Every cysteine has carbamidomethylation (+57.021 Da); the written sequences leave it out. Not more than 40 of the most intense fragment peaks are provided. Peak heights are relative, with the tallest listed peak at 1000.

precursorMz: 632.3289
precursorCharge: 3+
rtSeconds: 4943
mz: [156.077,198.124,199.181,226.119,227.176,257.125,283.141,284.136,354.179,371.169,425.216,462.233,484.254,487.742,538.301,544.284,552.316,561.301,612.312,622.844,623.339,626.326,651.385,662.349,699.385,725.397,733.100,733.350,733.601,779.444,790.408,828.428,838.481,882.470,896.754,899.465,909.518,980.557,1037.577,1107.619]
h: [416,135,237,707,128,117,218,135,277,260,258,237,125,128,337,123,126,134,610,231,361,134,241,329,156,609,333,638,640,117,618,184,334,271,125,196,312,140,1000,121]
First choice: QQPYFLNTLQTVASER
Est. probability: 0.90
Modified residues: none; Calculated monoisotopic mass: 1893.9585 Da; Share of listed intensity explained: 16%; Bond coverage: 6 of 15; Protein: Uracil-DNA glycosylase (ung, Q8X444); Species: Escherichia coli; Precursor neutral mass: 1893.965 Da
Fragment ions:
257.125	b2
354.179	b3
462.233	y4
561.301	y5
626.326	parent-H2O³⁺
662.349	y6
790.408	y7
Further peaks fit a co-eluting peptide: VTRPEDLALAEFYLTR (3+), giving y4 552.316, y5 699.385, y6 828.428, b8 882.470, y7 899.465

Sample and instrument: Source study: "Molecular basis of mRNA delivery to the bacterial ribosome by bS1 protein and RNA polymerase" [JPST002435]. The sample analysed here came from Escherichia coli. Sample details: fraction: peptide SEC fraction 10. Enzymatic digestion was performed using trypsin. Which instrument and fragmentation? Orbitrap Fusion Lumos and HCD.